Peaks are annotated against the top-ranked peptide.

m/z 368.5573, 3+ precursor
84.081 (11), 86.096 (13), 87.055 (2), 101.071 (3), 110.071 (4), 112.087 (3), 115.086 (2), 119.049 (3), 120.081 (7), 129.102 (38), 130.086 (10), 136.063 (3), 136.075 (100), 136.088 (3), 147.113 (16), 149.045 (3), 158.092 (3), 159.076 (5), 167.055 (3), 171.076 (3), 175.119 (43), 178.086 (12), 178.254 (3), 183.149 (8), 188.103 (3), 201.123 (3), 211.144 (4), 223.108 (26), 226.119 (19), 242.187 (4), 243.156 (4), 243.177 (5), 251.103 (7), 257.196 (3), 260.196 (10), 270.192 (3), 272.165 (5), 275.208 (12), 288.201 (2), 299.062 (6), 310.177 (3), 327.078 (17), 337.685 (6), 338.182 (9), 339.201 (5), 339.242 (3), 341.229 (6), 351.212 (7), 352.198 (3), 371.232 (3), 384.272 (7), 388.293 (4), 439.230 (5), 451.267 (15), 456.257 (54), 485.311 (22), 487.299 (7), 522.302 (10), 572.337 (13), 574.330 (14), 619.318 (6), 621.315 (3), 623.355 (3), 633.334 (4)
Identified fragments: 84.081: imm K-NH3 | 86.096: imm L/I | 112.087: imm R-NH3 | 129.102: y1-H2O | 130.086: y1-NH3 | 136.075: imm Y | 147.113: y1 | 243.177: y4²⁺ | 257.196: y2-H2O | 270.192: b2 | 275.208: y2 | 339.242: internal PIK | 341.229: b3 | 388.293: y3 | 439.230: b4-NH3 | 456.257: b4 | 619.318: b5
Possible identities:
1. RLADYPIKK, high, 99%
Precursor mass error: +0.2 ppm
Intensity explained: 45%
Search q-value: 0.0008
Observed mass: 1102.650 Da

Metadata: Sample conditions: organism: Saccharomyces cerevisiae. Digestion protease: trypsin. Fragmented by HCD.